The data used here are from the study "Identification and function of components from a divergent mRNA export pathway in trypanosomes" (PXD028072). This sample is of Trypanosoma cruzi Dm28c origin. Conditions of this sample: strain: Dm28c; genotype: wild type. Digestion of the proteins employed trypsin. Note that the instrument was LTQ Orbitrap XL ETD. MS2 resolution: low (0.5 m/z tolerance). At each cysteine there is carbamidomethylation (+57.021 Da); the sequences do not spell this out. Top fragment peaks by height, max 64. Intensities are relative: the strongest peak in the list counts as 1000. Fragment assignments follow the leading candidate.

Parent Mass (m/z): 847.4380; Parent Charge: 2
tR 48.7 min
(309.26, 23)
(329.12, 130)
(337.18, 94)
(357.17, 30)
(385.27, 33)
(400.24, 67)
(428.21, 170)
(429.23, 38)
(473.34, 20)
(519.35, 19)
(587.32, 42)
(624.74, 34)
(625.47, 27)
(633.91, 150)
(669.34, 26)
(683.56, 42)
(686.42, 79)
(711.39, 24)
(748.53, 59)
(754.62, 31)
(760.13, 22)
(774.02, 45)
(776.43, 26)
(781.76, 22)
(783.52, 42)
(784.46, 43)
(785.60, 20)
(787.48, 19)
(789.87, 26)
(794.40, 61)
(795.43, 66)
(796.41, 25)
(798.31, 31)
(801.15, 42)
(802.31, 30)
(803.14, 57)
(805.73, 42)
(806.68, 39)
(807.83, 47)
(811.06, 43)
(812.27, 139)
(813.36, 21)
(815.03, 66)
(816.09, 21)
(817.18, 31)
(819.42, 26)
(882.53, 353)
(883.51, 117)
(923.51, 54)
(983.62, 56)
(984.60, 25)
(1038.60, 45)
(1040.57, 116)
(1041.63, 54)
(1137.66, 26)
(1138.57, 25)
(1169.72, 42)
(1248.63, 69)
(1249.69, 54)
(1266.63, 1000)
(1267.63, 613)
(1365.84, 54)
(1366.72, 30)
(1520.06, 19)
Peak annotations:
- 473.34: y4
- 587.32: y5
- 686.42: y6
- 882.53: y8
- 983.62: y9
- 1040.57: y10
- 1169.72: y11
- 1266.63: y12
- 633.91: y12²⁺
- 1365.84: y13
- 329.12: b3
- 428.21: b4
- 711.39: b7
- 385.27: y3-NH3
- 669.34: y6-NH3
- 1248.63: y12-H2O
- 794.40: b8-H2O
- 400.24: a4
- 784.46: a8
- 812.27: b8 or y15²⁺
- 429.23: b4 M+1
- 883.51: y8 M+1
- 984.60: y9 M+1
- 1041.63: y10 M+1
- 1267.63: y12 M+1
- 1366.72: y13 M+1
Putative IDs:
  APCVPEGTPVVNALNR (secure)
Molecular formula: C72H120N22O23S; Theoretical neutral mass: 1692.8617 Da; Precursor neutral mass: 1692.861 Da